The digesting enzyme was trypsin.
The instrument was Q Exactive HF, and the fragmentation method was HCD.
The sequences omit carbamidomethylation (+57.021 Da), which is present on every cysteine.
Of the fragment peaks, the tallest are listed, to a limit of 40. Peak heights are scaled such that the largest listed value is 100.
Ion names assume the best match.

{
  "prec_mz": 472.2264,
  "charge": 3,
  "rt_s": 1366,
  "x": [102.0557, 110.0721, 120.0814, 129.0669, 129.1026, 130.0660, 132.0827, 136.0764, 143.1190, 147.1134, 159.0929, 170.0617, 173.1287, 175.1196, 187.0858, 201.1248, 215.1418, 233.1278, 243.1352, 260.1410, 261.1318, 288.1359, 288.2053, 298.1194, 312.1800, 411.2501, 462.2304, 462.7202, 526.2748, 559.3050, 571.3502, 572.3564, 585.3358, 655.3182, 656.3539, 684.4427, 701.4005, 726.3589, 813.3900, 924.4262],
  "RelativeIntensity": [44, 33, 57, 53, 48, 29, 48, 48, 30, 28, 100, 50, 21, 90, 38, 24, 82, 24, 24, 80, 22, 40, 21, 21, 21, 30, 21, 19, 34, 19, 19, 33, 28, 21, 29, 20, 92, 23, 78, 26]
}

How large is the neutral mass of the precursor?
In daltons, 1413.657, from (m/z − 1.00728) × 3.

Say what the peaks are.
175.12 -> y1, 312.18 -> y2, 411.25 -> y3, 526.27 -> y4, 655.32 -> y5, 726.36 -> y6, 813.39 -> y7, 288.14 -> b2, 924.43 -> y8-17, 462.23 -> y8-18(2+), 462.72 -> y8-17(2+), 260.14 -> a2, 102.06 -> immonium E, 110.07 -> immonium H, 159.09 -> immonium W

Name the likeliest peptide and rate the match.
* TWWQSAEDVHR [0.99]

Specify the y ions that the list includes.
y1, y2, y3, y4, y5, y6 and y7.